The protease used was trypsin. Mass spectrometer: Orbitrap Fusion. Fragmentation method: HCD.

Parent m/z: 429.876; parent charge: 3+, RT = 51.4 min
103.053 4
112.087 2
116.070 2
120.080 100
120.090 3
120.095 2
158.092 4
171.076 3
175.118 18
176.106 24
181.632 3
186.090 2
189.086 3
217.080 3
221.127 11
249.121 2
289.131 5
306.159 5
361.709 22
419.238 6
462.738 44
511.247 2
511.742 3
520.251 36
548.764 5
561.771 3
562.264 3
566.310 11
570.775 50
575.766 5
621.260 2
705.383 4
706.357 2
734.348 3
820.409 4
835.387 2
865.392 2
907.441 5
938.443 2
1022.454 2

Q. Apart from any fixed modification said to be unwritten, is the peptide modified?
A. None.

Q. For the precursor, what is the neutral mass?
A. Applying (m/z − 1.00728) × 3 yields 1286.606 Da.

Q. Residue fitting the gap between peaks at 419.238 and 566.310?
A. Observed 147.072, residue mass 147.068, matched to phenylalanine (F).

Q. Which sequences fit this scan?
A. FTDSDRFIMR
Certainty: 99%

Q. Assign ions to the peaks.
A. immonium F = 120.080; y9++ = 570.775; y7++ = 462.738; y8++ = 520.251; y5++ = 361.709; y1 = 175.118; y4 = 566.310; a2 = 221.127; y3 = 419.238; y7-NH3 = 907.441; y2-NH3 = 289.131; y2 = 306.159; y5-NH3 = 705.383; y1-NH3 = 158.092; y6-NH3 = 820.409; y9-H2O++ = 561.771; y8-NH3++ = 511.742; internal TD = 217.080; y9-NH3++ = 562.264; internal TD-CO = 189.086; immonium R-NH3 = 112.087; y8-H2O++ = 511.247; b2 = 249.121

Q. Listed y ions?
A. y1, y2, y3, y4, y5, y7, y8 and y9.

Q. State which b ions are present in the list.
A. b2.

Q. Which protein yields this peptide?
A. Small ribosomal subunit protein eS28x (RPS28C, P34789), residues 30 to 39.